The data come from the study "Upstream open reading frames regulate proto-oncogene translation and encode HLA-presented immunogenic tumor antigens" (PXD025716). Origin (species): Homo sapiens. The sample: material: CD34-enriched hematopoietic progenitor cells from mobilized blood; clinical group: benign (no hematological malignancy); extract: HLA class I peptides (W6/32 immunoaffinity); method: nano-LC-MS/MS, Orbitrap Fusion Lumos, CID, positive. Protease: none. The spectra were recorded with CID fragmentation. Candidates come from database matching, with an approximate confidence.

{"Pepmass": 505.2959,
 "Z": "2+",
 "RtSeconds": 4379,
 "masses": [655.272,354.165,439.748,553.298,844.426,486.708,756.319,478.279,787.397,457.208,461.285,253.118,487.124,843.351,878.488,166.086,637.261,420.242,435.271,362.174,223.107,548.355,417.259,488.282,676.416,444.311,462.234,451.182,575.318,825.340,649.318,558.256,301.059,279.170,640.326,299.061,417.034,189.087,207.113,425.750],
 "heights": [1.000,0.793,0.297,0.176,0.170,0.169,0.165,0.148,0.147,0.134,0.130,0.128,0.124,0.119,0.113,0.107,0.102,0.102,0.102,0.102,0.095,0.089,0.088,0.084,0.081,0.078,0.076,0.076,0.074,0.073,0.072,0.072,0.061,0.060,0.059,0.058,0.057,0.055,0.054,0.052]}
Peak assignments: y_3-H2O (417.26) | y_7++ (420.24) | y_3 (435.27) | b_8++ (439.75) | b_5 (462.23) | y_4 (548.36) | b_6 (575.32) | y_6 (676.42) | b_8 (878.49)
Interpretation: GLYGAIFRL (99%)
Elemental formula: C49H76N12O11; Error: +1.6 ppm; Share of listed intensity explained: 18%; Backbone bonds with an ion: 5 of 8; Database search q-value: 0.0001; Precursor neutral mass: 1008.577 Da